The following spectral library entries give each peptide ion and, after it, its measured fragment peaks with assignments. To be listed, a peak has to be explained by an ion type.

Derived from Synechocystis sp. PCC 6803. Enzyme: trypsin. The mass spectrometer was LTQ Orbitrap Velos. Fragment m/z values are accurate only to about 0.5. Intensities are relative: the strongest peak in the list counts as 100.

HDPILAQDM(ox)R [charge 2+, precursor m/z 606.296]
175.1 [3%] y1
235.2 [3%] b2-H2O
253.2 [38%] b2
463.4 [4%] b4
565.3 [9%] y4
576.4 [10%] b5
597.2 [24%] prec-H2O^2
636.5 [11%] y5
647.5 [2%] b6
749.4 [9%] y6
750.5 [4%] y6+i
890.5 [25%] b8
891.5 [15%] b8+i
959.6 [100%] y8
960.6 [40%] y8+i
1074.6 [7%] y9
1075.6 [6%] y9+i
Confidence: 99%

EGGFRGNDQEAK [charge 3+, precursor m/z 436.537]
218.2 [37%] y2
351.0 [63%] b7-H2O^2
459.4 [100%] y8^2
475.3 [36%] y4
529.2 [36%] b5-H2O
530.2 [10%] b5-H2O+i
590.2 [61%] y5
591.3 [13%] y5+i
Confidence: 99%